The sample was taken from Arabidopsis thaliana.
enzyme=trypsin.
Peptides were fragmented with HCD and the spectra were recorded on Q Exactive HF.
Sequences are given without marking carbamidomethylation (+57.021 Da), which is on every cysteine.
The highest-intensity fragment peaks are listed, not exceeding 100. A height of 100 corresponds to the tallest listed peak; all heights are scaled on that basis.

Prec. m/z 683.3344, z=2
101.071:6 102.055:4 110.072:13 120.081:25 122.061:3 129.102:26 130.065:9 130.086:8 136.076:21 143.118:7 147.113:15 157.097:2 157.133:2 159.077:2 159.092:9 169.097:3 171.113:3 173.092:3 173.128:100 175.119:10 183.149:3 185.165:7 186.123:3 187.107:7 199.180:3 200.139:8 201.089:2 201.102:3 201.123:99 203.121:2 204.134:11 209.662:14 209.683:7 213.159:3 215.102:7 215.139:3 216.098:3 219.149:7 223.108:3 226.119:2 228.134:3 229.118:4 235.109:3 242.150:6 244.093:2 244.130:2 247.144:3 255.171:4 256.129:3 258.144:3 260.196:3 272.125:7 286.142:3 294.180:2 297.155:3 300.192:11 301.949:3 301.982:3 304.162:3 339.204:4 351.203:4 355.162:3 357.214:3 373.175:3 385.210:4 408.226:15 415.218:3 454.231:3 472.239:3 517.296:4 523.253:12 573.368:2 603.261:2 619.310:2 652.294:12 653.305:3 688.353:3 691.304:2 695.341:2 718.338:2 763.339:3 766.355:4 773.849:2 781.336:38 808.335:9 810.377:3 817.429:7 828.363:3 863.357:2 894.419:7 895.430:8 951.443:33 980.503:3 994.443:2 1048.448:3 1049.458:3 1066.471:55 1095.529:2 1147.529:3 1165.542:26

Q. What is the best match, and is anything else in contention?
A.
1. SLVDGIEEDGFGK, probability 90%

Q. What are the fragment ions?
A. immonium E 102.055; immonium F 120.081; y1-H2O 129.102; y1-NH3 130.086; int. GI-CO 143.118; y1 147.113; int. GI 171.113; a2 173.128; int. LV-CO 185.165; y2-H2O 186.123; y2-NH3 187.107; b2 201.123; y2 204.134; int. LV 213.159; int. VD 215.102; int. VDG 272.125; int. DGI 286.142; b3 300.192; y3 351.203; int. LVDG 385.210; y4 408.226; b4 415.218; b5-H2O 454.231; b5 472.239; y5 523.253; y6 652.294; y7 781.336; y8 894.419; y8 M+1 895.430; y9 951.443; y10-H2O 1048.448; y10-H2O M+1 1049.458; y10 1066.471; y11-H2O 1147.529; y11 1165.542

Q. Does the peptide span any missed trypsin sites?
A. Count: 0.

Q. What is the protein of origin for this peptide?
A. Copper-transporting ATPase RAN1 (RAN1, Q9S7J8), residues 260 to 272; it is shared, with other genes numbering 4.

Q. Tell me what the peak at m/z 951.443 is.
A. Peak at m/z 951.443, assigned y9: the last 9 residues (GIEEDGFGK), charge 1+.

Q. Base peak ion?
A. That peak, m/z 173.128, is a2: the first 2 residues (SL), charge 1+, minus CO.